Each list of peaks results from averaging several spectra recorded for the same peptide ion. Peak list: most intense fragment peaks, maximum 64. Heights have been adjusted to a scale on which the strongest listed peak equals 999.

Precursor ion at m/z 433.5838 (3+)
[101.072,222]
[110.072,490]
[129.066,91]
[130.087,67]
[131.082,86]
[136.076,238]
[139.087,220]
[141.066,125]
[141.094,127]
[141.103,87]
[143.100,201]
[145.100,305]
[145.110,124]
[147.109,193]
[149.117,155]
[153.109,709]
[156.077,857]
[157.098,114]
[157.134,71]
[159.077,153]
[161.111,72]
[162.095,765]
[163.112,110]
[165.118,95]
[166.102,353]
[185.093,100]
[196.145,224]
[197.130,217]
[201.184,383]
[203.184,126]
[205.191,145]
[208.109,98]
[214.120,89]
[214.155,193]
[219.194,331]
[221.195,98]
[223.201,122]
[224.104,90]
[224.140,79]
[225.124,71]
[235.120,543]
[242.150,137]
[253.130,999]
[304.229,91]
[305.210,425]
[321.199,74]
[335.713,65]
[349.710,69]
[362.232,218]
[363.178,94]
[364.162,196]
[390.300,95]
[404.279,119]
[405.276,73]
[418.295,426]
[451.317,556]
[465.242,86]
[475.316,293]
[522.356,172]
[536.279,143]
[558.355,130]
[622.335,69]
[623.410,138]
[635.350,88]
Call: (itraq8)-IGTTGAIQPH
ID confidence: high
Elemental formula: C50[13C]7H95N16[15N]O17 | Cleavages seen: 5 of 9 | Source protein: Uridine phosphorylase (udp, P12758) | Residues: 92-101 | Taxon: Escherichia coli | Order taken from the database: G5-Q8
Ions assigned:
y2+	253.130
y1+	156.077
y2-H2O+	235.120
immonium H	110.072
b1+	418.295
intact tag	305.210
b2+	475.316
immonium Q	101.072
y3-NH3+	364.162
internal GAI	242.150
b3-H2O+	558.355
a1+	390.300
y3-H2O+	363.178
y6+	622.335

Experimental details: Sample species: Escherichia coli. The fragmentation method was HCD.